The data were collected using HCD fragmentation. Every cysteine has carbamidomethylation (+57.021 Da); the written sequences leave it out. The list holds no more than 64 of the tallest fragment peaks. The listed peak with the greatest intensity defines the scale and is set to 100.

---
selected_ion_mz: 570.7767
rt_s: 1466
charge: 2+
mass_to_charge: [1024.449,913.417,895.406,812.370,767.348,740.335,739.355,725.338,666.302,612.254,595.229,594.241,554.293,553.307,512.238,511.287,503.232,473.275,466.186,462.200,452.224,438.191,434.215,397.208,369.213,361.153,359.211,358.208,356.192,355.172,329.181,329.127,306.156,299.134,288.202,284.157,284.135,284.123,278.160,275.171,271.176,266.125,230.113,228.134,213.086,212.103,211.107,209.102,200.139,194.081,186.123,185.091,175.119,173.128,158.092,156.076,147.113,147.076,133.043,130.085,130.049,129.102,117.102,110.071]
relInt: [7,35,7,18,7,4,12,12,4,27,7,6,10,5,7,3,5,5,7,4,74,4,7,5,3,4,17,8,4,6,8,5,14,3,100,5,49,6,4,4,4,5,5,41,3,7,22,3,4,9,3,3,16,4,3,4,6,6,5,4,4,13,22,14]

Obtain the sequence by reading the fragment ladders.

The precursor sits at m/z 570.7767 with charge 2+, so the neutral mass is 1139.539 Da.

y ions: C-terminus first, starting mass water plus a proton (19.018):
y1 147.076: +128.058 = Q
y2 284.135: +137.059 = H
y3 355.172: +71.037 = A
y4 452.224: +97.052 = P
y5 612.254: +160.030 = C(+57.02)
y6 725.338: +113.084 = L/I
y7 812.370: +87.032 = S
y8 913.417: +101.047 = T
Mass difference, last y ion to MH+: 227.13 = a mass that would fit A + R, or L/I + N, or Q + V

Start at 1.007 (a proton) and follow the b series from the N-terminus:
b2 228.134: +227.127 = a mass that would fit A + R, or L/I + N, or Q + V
b3 329.181: +101.047 = T

Putting the steps together: <gap 227.127>TSLCPAHQ. This is not a full sequence. Any L could be I.

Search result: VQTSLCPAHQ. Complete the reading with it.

VQ weighs 227.127, for the gap of 227.127.
The whole peptide comes to 1139.539 Da, against 1139.539 measured.

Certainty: 99%
Fragment annotation:
mz,ion
147.08,y1+ +Q
284.14,y2+ +H
355.17,y3+ +A
452.22,y4+ +P
612.25,y5+ +C
725.34,y6+ +L
812.37,y7+ +S
913.42,y8+ +T
228.13,b2+ +VQ
329.18,b3+ +T
130.05,y1-NH3+
266.13,y2-H2O+
434.22,y4-H2O+
595.23,y5-NH3+
895.41,y8-H2O+
1024.45,y9-NH3+
512.24,y9-H2O++
211.11,b2-NH3+
511.29,b5-H2O+
200.14,a2+
209.10,AH internal
212.10,QT-H2O internal
230.11,QT internal
306.16,PAH internal
329.13,CPA internal
361.15,SLC internal
462.20,TSLC internal
466.19,CPAH internal
110.07,imm. H
133.04,imm. C(cam)